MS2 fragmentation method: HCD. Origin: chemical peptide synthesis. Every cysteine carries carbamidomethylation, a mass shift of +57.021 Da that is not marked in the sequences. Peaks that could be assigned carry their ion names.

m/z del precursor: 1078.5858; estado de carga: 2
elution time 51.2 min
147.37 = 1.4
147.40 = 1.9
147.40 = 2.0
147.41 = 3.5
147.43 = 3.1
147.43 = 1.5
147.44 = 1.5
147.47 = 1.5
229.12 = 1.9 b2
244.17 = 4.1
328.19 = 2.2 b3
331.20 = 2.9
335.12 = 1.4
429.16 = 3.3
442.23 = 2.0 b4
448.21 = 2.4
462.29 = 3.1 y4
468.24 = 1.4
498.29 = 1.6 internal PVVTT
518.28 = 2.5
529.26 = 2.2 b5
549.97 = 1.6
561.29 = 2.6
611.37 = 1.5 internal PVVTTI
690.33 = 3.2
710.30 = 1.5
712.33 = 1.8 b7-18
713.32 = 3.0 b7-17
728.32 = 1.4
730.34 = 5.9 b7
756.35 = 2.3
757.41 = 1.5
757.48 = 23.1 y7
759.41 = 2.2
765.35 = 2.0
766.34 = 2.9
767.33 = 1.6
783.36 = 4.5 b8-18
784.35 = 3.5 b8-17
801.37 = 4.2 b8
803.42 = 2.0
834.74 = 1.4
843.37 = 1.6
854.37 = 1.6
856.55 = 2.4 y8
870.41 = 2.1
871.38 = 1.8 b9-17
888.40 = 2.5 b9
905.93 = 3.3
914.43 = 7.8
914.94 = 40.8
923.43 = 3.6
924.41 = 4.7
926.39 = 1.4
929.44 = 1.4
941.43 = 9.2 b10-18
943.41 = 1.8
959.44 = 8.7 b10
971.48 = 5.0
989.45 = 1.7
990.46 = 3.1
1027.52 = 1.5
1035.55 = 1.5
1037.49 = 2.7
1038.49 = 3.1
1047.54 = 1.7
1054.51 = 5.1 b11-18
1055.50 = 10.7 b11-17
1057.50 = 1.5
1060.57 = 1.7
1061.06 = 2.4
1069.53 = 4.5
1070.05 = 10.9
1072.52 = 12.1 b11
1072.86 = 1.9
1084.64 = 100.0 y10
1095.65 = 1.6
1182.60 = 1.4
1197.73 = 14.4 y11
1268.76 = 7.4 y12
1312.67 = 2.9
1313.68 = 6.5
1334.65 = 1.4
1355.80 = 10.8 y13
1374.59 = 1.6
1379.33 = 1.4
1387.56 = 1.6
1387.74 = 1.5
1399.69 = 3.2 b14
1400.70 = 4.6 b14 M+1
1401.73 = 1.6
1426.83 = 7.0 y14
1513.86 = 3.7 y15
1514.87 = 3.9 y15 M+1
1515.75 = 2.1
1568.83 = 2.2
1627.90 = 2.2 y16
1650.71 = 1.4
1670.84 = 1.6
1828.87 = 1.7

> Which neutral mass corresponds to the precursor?
Using (m/z − 1.00728) × 2, the mass is 2155.157 Da.

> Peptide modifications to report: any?
The answer is no.

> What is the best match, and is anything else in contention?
{"DIVNSNSASAIPMVPVVTTIK": 0.99}

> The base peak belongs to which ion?
The identity of the m/z 1084.64 peak is y10: the last 10 residues (PMVPVVTTIK), charge 1+.

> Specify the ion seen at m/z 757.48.
What appears at m/z 757.48 is y7, namely the last 7 residues (PVVTTIK), charge 1+.